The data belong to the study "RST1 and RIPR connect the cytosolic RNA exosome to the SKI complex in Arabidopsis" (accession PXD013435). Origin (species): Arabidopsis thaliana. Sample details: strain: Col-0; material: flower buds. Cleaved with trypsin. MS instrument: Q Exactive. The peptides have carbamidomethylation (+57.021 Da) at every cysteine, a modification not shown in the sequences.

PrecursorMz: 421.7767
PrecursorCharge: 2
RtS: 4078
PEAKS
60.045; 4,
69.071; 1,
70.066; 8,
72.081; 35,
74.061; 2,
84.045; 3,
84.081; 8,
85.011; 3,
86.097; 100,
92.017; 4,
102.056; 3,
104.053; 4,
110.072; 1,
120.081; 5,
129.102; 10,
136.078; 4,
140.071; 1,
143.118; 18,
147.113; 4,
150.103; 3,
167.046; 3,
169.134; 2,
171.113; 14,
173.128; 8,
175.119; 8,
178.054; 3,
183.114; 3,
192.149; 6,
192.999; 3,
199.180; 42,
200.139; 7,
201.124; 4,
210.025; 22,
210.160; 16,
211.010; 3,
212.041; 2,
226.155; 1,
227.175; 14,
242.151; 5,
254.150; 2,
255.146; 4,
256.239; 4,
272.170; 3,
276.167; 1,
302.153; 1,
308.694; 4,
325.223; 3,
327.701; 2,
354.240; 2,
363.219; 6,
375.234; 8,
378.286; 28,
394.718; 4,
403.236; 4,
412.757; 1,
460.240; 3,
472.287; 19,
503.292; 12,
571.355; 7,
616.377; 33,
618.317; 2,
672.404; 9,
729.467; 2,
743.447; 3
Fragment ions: 72.081 immonium V, 74.061 immonium T, 84.045 immonium Q-NH3, 86.097 immonium L/I, 173.128 int VT-CO, 175.119 y1, 183.114 int VT-H2O, 199.180 a2, 201.124 int VT, 227.175 b2, 242.151 int IQ, 276.167 y2, 308.694 y5(2+), 375.234 y3, 503.292 y4, 616.377 y5, 729.467 y6
Hits: {"IIIQVTR": "98%"}
Modified residues: none; Molecular formula: C38H71N11O10; Calculated mass: 841.5385 Da; Intensity explained: 51%; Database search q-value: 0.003; Neutral mass: 841.539 Da; Order not fixed by the main ion series: none